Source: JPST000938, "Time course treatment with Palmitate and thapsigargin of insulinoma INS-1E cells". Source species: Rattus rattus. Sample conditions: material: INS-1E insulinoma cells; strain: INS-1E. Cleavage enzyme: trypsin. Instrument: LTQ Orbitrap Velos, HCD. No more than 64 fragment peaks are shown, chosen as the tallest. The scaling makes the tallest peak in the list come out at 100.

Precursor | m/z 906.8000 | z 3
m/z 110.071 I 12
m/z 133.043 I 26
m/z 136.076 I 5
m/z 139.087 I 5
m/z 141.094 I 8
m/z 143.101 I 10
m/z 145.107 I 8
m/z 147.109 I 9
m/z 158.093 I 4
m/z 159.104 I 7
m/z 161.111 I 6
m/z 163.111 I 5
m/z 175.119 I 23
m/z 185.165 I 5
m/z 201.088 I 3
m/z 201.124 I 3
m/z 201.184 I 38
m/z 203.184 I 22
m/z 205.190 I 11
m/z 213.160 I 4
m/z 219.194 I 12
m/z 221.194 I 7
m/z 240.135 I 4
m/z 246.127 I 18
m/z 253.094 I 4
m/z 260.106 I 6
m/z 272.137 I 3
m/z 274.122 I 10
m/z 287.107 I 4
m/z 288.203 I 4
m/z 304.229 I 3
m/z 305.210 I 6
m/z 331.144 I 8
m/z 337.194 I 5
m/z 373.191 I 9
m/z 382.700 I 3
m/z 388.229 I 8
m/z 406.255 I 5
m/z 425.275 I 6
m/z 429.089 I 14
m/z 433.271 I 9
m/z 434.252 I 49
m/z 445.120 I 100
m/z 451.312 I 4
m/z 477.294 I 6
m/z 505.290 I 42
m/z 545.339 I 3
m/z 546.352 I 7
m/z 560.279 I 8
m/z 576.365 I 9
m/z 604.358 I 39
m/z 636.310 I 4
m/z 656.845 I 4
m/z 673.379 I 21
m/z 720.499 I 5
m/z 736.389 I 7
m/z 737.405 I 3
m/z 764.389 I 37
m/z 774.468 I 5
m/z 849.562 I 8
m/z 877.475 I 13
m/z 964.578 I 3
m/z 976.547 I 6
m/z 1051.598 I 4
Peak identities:
175.12 y1 +R
288.20 y2 +I
720.50 y3 +K(itraq8)
425.28 y4++ +E
964.58 y5 +D
1051.60 y6 +S
656.85 y8++ +TC(cam)
434.25 b1 +(itraq8)-E
505.29 b2 +A
604.36 b3 +V
764.39 b4 +C(cam)
877.48 b5 +I
976.55 b6 +V
158.09 y1-NH3
406.26 a1
477.29 a2
576.37 a3
736.39 a4
331.14 AVC(cam) internal
373.19 VC(cam)I internal
133.04 immonium C(cam)
305.21 whole tag
737.41 a4 M+1
Best hit: (itraq8)-EAVC(cam)IVLSDDTC(cam)SDEK(itraq8)IR
Confidence: very strong, 99%
Also possible: none close
Monoisotopic mass: 2717.3825 Da
Error: -1.6 ppm
Bonds covered: 13 of 17
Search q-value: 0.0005
Protein: Transitional endoplasmic reticulum ATPase (Vcp, P46462)
Position in protein: 66-83
Neutral mass: 2717.378 Da
Order not shown by the fragments: L7-D10, T11-C12